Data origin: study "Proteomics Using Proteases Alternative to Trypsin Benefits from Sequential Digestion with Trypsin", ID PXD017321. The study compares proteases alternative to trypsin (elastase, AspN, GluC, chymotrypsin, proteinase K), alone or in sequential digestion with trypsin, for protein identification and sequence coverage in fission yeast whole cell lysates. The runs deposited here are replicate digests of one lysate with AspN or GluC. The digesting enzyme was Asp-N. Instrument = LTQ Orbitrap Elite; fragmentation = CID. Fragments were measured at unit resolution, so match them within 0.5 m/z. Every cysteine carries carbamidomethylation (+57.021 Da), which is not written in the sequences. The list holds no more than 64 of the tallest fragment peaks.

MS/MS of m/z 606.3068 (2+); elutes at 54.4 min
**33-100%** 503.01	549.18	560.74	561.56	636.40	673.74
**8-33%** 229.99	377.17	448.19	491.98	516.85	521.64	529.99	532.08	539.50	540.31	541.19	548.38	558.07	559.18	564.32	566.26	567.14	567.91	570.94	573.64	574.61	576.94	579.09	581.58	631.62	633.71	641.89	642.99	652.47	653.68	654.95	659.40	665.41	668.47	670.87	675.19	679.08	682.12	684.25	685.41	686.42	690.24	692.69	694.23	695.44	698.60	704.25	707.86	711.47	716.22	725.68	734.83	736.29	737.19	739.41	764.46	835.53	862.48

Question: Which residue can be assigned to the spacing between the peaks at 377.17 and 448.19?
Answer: Difference 71.02, in line with alanine (A) (residue mass 71.04).

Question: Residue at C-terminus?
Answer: Leucine or isoleucine (L/I).

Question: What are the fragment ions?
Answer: 377.17 = b3, 448.19 = b4, 491.98 = y9 2+, 549.18 = y10 2+, 636.40 = y6, 764.46 = y7, 835.53 = y8, 862.48 = b8

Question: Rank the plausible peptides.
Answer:
1. DNFAKGTKSML	0.99